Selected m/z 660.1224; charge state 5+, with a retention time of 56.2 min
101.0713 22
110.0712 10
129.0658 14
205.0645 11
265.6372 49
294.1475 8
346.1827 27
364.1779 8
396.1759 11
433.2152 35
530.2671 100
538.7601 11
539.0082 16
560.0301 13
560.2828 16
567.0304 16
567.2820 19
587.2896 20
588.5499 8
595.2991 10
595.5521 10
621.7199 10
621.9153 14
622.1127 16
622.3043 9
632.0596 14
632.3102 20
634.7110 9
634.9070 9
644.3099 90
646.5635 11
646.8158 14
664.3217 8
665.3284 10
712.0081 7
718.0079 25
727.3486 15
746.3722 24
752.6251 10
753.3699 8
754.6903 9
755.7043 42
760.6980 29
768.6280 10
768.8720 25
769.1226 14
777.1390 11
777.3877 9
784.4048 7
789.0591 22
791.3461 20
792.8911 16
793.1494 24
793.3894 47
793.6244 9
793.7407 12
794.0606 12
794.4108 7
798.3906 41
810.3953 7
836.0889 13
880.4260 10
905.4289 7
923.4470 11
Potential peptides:
1. GAPPAREPELSHSGSERPEHTGLLM[Oxidation]GGPSGGGR 90%
Modified residues: oxidation on M25
Calculated monoisotopic mass: 3295.5752 Da
Mass error: +0.1 ppm
Share of listed intensity explained: 46%
Source protein: Basal cell adhesion molecule (Bcam, Q9R069)
Organism: Mus musculus
Residues the ladder does not order: G1-A2, P3-S13, G14-G22, G30-R33
Ion assignments:
101.0713 → a2
110.0712 → Imm-H
129.0658 → b2
205.0645 → int. M[Oxidation]G
265.6372 → y6 2+
294.1475 → y7 2+
346.1827 → y4
364.1779 → y9-CH4SO 2+
396.1759 → y9 2+
433.2152 → y5
530.2671 → y6
587.2896 → y7
644.3099 → y8
665.3284 → b13 2+
727.3486 → y9-CH4SO
760.6980 → b22 3+
791.3461 → y9
798.3906 → b23 3+
836.0889 → b24 3+

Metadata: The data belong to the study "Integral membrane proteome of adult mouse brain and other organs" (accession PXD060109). In terms of species, the sample is from Mus musculus. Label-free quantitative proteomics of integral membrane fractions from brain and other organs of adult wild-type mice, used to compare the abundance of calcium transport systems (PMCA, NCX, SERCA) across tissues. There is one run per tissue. Sample conditions: genotype: wild type; material: lung; extract: integral membrane fraction (carbonate-extracted); time: adult. Proteins were cut into peptides with trypsin.